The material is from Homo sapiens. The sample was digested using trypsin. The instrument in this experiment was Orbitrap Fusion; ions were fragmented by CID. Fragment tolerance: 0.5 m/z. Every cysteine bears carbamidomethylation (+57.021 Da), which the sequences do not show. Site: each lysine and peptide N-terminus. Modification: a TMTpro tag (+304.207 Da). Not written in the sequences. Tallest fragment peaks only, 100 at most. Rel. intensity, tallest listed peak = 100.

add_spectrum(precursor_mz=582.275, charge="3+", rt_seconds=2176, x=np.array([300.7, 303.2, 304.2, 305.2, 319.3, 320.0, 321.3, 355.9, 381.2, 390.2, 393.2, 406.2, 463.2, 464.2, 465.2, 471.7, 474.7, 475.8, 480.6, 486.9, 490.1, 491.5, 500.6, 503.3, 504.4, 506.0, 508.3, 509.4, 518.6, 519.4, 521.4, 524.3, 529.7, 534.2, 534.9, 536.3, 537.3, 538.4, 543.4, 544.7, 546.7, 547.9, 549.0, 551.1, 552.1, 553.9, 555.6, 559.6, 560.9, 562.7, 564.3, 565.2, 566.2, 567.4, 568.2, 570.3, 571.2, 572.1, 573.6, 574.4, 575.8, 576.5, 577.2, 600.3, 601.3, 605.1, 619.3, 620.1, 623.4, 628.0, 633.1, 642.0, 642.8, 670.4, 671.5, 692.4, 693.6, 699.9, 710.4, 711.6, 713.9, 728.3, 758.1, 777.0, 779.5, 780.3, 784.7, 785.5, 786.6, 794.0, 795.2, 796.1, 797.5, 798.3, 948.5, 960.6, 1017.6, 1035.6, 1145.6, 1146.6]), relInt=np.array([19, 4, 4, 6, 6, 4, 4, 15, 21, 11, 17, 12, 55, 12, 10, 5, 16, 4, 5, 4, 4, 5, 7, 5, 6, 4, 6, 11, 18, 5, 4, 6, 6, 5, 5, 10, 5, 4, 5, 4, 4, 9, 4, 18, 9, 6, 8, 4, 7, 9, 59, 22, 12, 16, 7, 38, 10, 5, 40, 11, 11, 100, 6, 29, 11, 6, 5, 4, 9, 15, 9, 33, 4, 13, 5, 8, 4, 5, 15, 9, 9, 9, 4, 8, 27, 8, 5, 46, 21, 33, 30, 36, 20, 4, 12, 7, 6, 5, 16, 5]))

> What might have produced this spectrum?
SGSSSSYGQHGSGSR (0.99)

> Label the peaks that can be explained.
300.7 y6²⁺, 319.3 y3, 355.9 y7-H2O²⁺ or b5²⁺, 393.2 y8²⁺, 406.2 y4, 463.2 y5, 464.2 y5 13C, 474.7 y9²⁺, 508.3 a3, 509.4 b8²⁺ or y10-H2O²⁺, 518.6 y10²⁺, 536.3 b3, 564.3 b9-H2O²⁺, 573.6 b9²⁺, 576.5 prec-H2O³⁺, 600.3 y6, 601.3 y6 13C, 623.4 b4, 642.0 b10²⁺, 670.4 b11²⁺, 692.4 b5-H2O, 710.4 b5, 711.6 b5 13C, 713.9 b12²⁺, 728.3 y7, 777.0 b14-H2O²⁺, 779.5 b6-H2O, 780.3 b6-H2O 13C, 785.5 y8, 786.6 y8 13C, 797.5 b6, 798.3 b6 13C, 948.5 y9, 960.6 b7, 1035.6 y10, 1145.6 b9, 1146.6 b9 13C

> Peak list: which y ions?
y3, y4, y5, y6, y7, y8, y9 and y10.

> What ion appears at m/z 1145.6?
The peak at m/z 1145.6 is assigned to b9, which represents the first 9 residues (SGSSSSYGQ), charge 1+.

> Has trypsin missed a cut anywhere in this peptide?
No missed sites.

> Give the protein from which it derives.
Hornerin (HRNR, Q86YZ3), residues 277 to 291.